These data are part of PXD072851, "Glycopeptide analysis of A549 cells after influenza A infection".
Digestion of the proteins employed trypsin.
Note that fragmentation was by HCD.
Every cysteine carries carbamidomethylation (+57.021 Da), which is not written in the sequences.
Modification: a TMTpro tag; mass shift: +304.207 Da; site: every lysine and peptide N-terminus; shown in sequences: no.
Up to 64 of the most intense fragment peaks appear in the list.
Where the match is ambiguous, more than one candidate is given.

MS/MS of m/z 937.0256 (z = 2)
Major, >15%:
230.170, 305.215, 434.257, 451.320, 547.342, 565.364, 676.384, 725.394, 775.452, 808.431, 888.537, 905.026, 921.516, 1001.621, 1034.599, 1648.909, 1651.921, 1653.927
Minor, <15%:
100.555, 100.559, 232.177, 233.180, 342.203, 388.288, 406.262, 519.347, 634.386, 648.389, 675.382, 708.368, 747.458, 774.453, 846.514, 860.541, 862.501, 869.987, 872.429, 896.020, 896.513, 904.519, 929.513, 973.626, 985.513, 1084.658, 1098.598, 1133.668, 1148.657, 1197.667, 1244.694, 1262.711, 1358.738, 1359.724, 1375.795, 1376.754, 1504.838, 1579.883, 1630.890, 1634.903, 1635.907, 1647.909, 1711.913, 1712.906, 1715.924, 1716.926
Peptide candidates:
1. ELEVLLM[Oxidation]CNK 0.99
Modified residues: oxidation on M7 | Molecular formula: C69[13C]14H143N15[15N]4O24S2 | Theoretical neutral mass: 1872.0346 Da | Intensity explained: 77% | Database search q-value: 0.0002 | Source protein: Large ribosomal subunit protein eL32 (RPL32, P62910) | Location: 84-93 | Protein's organism: Homo sapiens | Neutral mass: 1872.037 Da
What each peak is:
- y1, 451.32
- y2, 565.36
- y3, 725.39
- y4, 872.43
- y5, 985.51
- y6, 1098.60
- y7, 1197.67
- b1, 434.26
- b2, 547.34
- b3, 676.38
- b4, 775.45
- b5, 888.54
- b6, 1001.62
- b7, 1148.66
- y3-NH3, 708.37
- y4-CH4SO, 808.43
- y5-CH4SO, 921.52
- y6-CH4SO, 1034.60
- y7-CH4SO, 1133.67
- y8-CH4SO, 1262.71
- y9-CH4SO, 1375.80
- b7-CH4SO, 1084.66
- b8-CH4SO, 1244.69
- b9-CH4SO, 1358.74
- a1, 406.26
- a2, 519.35
- a3, 648.39
- a4, 747.46
- a5, 860.54
- a6, 973.63
- p-CH4SO^2+, 905.03
- internal LEV, 342.20
- whole tag, 305.22